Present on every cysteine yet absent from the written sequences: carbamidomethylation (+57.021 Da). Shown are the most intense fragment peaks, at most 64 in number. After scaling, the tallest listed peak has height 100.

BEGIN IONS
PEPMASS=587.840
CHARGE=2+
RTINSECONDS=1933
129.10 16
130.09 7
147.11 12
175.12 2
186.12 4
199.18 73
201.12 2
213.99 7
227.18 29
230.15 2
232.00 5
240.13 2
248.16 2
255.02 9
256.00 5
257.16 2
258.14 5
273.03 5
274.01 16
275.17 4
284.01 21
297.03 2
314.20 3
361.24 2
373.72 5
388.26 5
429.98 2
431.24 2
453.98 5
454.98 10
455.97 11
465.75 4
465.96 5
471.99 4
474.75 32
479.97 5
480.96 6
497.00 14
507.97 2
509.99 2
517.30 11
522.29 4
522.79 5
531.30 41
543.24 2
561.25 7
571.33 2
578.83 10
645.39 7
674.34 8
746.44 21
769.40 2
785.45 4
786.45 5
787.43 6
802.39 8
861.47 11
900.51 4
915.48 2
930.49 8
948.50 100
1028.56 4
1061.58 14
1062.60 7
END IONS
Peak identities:
mz,ion
147.11,y1
275.17,y2
388.26,y3
517.30,y4
645.39,y5
746.44,y6
373.72,y6^2
861.47,y7
431.24,y7^2
948.50,y8
474.75,y8^2
1061.58,y9
531.30,y9^2
227.18,b2
314.20,b3
787.43,b7
900.51,b8
1028.56,b9
129.10,y1-18
130.09,y1-17
257.16,y2-18
258.14,y2-17
930.49,y8-18
465.75,y8-18^2
522.29,y9-18^2
769.40,b7-18
199.18,a2
578.83,precursor-18^2
201.12,internal LS
230.15,internal TK
522.79,y9-18^2 iso1
ID: ILSDTKELQK, 0.99
Formula: C51H91N13O18; Matched intensity: 70%; Source protein: Coiled-coil domain-containing protein 22 (CCDC22, O60826); Position in protein: 514-523; Taxon: Homo sapiens; Measured neutral mass: 1173.665 Da; Order not shown by the fragments: none

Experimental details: Biological source: Homo sapiens. Cleaved with trypsin. Fragmentation = HCD.